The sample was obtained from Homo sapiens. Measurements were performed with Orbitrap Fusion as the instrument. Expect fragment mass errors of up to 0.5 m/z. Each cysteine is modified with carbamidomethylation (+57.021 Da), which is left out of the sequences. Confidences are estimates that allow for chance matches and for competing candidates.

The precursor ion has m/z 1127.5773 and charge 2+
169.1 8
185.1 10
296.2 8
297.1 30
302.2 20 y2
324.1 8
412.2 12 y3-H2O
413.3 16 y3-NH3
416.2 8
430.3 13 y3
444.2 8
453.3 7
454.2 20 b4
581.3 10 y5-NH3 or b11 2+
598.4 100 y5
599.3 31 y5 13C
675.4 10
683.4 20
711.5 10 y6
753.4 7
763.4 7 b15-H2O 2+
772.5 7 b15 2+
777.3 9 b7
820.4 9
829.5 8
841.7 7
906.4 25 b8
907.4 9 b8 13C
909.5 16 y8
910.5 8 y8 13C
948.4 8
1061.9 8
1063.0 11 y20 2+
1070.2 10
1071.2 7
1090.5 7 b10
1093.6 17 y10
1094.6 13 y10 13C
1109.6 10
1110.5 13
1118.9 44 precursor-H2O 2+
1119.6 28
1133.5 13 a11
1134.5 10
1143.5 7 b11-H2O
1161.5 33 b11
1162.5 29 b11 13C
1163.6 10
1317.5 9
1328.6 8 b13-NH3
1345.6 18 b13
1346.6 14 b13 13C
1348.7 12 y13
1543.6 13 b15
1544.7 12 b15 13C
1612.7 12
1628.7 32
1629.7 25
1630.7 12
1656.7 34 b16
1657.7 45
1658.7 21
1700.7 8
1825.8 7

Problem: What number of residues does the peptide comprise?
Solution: Number of residues: 21.

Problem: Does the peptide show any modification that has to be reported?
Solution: Yes, the peptide is modified: a heavy SILAC label on R4 and a heavy SILAC label on K21.

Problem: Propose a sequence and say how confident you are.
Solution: EASR[Label:13C(6)15N(4)]PPEEPSAPSPTLPAQFK[Label:13C(6)15N(2)] (0.99)

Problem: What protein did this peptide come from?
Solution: Negative elongation factor A (NELFA, Q9H3P2), residues 351 to 371.

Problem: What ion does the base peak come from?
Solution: The identity of the m/z 598.4 peak is y5: the last 5 residues (PAQFK), charge 1+.

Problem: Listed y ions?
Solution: y2, y3, y5, y6, y8, y10, y13 and y20.